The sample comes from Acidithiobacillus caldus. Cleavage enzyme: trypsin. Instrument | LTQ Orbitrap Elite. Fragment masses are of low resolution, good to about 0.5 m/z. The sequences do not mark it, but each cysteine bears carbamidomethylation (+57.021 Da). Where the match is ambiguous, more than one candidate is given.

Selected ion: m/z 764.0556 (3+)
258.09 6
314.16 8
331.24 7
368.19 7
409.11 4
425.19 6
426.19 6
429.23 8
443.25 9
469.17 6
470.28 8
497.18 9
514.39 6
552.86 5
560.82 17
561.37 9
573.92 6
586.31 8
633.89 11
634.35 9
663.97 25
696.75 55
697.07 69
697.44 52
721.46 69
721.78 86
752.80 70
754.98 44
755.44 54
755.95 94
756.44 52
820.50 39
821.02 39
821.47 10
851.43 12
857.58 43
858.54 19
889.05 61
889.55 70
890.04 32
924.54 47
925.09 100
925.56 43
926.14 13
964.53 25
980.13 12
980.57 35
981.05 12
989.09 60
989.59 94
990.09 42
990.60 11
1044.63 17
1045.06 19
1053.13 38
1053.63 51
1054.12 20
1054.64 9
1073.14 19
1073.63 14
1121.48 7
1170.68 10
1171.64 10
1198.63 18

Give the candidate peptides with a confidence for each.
{"NAQEAHEAIRPTDVQRTPEK": "very strong, 99%"}

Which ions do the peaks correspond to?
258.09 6 y2-H2O
314.16 8 b3
331.24 7 n/a
368.19 7 n/a
409.11 4 n/a
425.19 6 b4-H2O
426.19 6 n/a
429.23 8 y7++
443.25 9 b4
469.17 6 n/a
470.28 8 n/a
497.18 9 b5-NH3
514.39 6 b5
552.86 5 n/a
560.82 17 b10++
561.37 9 n/a
573.92 6 n/a
586.31 8 y10++
633.89 11 n/a
634.35 9 n/a
663.97 25 y11++
696.75 55 n/a
697.07 69 n/a
697.44 52 n/a
721.46 69 n/a
721.78 86 n/a
752.80 70 n/a
754.98 44 n/a
755.44 54 n/a
755.95 94 y13++
756.44 52 n/a
820.50 39 y14++
821.02 39 n/a
821.47 10 n/a
851.43 12 b8
857.58 43 y7
858.54 19 y7 M+1
889.05 61 y15++
889.55 70 n/a
890.04 32 n/a
924.54 47 y16++
925.09 100 n/a
925.56 43 n/a
926.14 13 n/a
964.53 25 b9
980.13 12 y17-H2O++
980.57 35 n/a
981.05 12 n/a
989.09 60 y17++
989.59 94 n/a
990.09 42 n/a
990.60 11 n/a
1044.63 17 n/a
1045.06 19 n/a
1053.13 38 y18++
1053.63 51 n/a
1054.12 20 n/a
1054.64 9 n/a
1073.14 19 n/a
1073.63 14 y9
1121.48 7 n/a
1170.68 10 y10
1171.64 10 n/a
1198.63 18 n/a

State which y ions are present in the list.
y7, y9, y10, y11, y13, y14, y15, y16, y17 and y18.